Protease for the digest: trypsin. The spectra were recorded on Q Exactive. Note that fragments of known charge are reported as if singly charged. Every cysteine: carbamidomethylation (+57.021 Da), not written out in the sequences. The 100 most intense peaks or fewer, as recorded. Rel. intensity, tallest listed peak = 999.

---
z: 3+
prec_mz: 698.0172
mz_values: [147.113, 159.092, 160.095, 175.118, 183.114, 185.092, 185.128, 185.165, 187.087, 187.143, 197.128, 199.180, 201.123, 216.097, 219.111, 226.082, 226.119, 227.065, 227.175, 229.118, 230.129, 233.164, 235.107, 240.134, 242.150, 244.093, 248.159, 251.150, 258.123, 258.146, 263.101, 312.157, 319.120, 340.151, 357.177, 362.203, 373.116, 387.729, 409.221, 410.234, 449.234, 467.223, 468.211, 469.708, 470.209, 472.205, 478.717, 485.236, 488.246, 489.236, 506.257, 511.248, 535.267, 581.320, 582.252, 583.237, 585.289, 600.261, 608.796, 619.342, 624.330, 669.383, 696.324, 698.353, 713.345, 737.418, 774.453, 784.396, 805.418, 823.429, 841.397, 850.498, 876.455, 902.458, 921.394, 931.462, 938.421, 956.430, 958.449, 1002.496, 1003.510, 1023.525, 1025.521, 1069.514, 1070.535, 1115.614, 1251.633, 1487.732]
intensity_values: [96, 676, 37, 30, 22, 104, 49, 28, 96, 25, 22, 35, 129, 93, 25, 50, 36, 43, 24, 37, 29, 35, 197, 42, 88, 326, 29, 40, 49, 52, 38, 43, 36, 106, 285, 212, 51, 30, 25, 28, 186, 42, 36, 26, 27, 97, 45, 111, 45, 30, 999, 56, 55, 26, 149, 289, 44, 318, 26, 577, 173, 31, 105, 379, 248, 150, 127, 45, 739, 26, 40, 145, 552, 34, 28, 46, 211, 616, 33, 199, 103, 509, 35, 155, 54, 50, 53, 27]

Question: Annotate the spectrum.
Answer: 147.113 [y_1+ +K], 362.203 [y_3+ +SQ], 449.234 [y_4+ +S], 506.257 [y_5+ +G], 619.342 [y_6+ +L], 805.418 [y_7+ +W], 876.455 [y_8+ +A], 1023.525 [y_9+ +F], 1251.633 [y_11+ +DL], 244.093 [b_2+ +QD], 357.177 [b_3+ +I], 485.236 [b_4+ +Q], 600.261 [b_5+ +D], 713.345 [b_6+ +L], 841.397 [b_7+ +Q], 956.430 [b_8+ +D], 1069.514 [b_9+ +L], 258.146 [y_2-NH3+], 488.246 [y_5-H2O+], 226.082 [b_2-H2O+], 227.065 [b_2-NH3+], 340.151 [b_3-NH3+], 467.223 [b_4-H2O+], 468.211 [b_4-NH3+], 582.252 [b_5-H2O+], 583.237 [b_5-NH3+], 696.324 [b_6-NH3+], 938.421 [b_8-H2O+], 216.097 [a_2+], 201.123 [int DI-CO], 219.111 [int FA], 229.118 [int DI], 230.129 [int AW-CO], 242.150 [int IQ], 258.123 [int AW], 472.205 [int DIQD], 159.092 [imm W], 160.095 [imm W iso1]

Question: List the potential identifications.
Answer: QDIQDLQDLFAWLGSSQK - 99%

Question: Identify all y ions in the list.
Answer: y1, y3, y4, y5, y6, y7, y8, y9 and y11.

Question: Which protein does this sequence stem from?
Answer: RNA-polymerase II-associated protein 3-like C-terminal domain-containing protein (NEMVEDRAFT_v1g248100, A7SYL2), residues 1054 to 1071.